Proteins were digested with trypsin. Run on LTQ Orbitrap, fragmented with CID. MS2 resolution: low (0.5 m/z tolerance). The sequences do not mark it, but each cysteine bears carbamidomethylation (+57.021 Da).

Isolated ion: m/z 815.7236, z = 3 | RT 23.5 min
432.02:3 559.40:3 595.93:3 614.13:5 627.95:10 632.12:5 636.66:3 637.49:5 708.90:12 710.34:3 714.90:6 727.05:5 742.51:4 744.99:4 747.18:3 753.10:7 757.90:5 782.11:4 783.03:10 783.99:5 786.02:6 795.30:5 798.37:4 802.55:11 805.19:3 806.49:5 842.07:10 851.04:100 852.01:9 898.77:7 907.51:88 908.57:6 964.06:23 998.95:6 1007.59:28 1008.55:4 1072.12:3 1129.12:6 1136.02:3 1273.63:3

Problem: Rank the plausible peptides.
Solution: TSDQSIIGCNDHTLVTEADGRR (very high)

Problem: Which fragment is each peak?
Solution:
559.40  y10^2
627.95  y11^2
742.51  y13^2
851.04  y15^2
907.51  y16^2
964.06  y17^2
1007.59  y18^2
1129.12  y20^2
432.02  b4
632.12  b6
802.55  b8
1136.02  b21^2
842.07  y15-H2O^2
708.90  y19-H2O^3

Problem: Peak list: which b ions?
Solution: b4, b6, b8 and b21.

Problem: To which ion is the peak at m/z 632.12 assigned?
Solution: Ion: b6. m/z: 632.12. Corresponds to the first 6 residues (TSDQSI), charge 1+.